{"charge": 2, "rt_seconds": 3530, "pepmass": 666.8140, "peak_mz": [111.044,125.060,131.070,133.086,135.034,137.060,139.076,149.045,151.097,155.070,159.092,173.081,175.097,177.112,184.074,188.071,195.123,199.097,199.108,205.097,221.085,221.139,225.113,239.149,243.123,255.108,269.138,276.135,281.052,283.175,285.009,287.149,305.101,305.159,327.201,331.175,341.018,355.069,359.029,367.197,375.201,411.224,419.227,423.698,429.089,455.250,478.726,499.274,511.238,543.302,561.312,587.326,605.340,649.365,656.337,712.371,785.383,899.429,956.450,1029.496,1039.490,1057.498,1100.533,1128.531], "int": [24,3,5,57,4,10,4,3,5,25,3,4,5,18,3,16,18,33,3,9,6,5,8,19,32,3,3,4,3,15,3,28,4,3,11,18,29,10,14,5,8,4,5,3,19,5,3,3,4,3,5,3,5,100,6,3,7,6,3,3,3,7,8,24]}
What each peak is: 159.092 -> Imm-W, 205.097 -> y1, 276.135 -> y2, 478.726 -> b8(2+), 656.337 -> b5, 785.383 -> b6, 899.429 -> b7, 956.450 -> b8, 1029.496 -> a9, 1039.490 -> b9-H2O, 1057.498 -> b9, 1100.533 -> a10, 1128.531 -> b10
Suggested sequence: RQEELENGTAW
Estimated confidence: 90%
Formula: C56H85N17O21 | Calculated monoisotopic mass: 1331.6106 Da | Precursor mass error: +2.1 ppm | Bonds covered: 6 of 10 | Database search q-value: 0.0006 | From protein: Rho family-interacting cell polarization regulator 1 (RIPOR1, Q6ZS17) | Order taken from the database: R1-L5

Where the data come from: Species of origin: Homo sapiens. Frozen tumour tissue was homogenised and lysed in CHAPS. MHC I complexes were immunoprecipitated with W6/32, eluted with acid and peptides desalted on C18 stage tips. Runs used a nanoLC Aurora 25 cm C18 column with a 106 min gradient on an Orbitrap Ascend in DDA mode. Conditions of this sample: material: primary tumor tissue (colon); clinical group: gastrointestinal stromal tumor; extract: HLA class I peptides (W6/32 immunoprecipitation). No protease was used to prepare these peptides. Source instrument: Orbitrap Ascend.